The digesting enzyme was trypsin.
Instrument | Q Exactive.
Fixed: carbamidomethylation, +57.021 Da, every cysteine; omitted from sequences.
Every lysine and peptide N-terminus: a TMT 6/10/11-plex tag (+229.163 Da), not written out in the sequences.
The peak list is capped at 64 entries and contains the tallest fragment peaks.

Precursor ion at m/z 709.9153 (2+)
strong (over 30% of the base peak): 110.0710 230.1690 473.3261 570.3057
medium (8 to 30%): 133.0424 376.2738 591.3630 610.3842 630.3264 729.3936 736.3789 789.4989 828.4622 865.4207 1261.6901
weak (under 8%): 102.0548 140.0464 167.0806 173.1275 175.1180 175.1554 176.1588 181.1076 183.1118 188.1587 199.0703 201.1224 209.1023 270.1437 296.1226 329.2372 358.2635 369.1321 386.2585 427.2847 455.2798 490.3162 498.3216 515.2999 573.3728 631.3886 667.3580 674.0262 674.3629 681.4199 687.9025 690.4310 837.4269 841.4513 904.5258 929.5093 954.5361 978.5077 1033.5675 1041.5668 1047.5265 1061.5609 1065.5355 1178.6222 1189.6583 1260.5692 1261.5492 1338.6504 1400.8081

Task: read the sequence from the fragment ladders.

The precursor has m/z 709.9153 and charge 2+, which gives a neutral mass of 1417.816 Da.

y ladder, read from the C-terminal end, beginning with water plus a proton (19.018):
y1 376.2738: +357.2560 = K(+229.16)
y2 490.3162: +114.0424 = N
y3 591.3630: +101.0468 = T
y4 690.4310: +99.0680 = V
y5 789.4989: +99.0679 = V
y6 904.5258: +115.0269 = D
y7 1033.5675: +129.0417 = E
From: last y ion; to: whole peptide (MH+); difference: 385.26 = tentatively R, or G + V, after taking off the terminal +229.16, order unknown

The b ions, taken from the N-terminus, build up from a proton (1.007):
b? 386.2585: +385.2512 = tentatively R, or G + V, after taking off the terminal +229.16, order unknown
b? 515.2999: +129.0414 = E
b? 630.3264: +115.0265 = D
b? 729.3936: +99.0672 = V
b? 828.4622: +99.0686 = V
b? 929.5093: +101.0471 = T
Remaining mass between the last b ion and MH+ - H2O: 471.30 = tentatively K(+229.16) + N, order unknown

Together the steps give {385.2512}EDVVTNK, with each open stretch written as its mass.

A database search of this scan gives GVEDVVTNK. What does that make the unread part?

- (tmt)-GV: calculated 385.253, observed 385.2512
The peptide's calculated mass is 1417.818 Da.

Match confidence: very strong
Ions assigned:
376.2738 → y1
490.3162 → y2
591.3630 → y3
690.4310 → y4
789.4989 → y5
904.5258 → y6
1033.5675 → y7
386.2585 → b2
515.2999 → b3
630.3264 → b4
729.3936 → b5
828.4622 → b6
929.5093 → b7
358.2635 → a2
102.0548 → imm. E
230.1690 → cleaved tag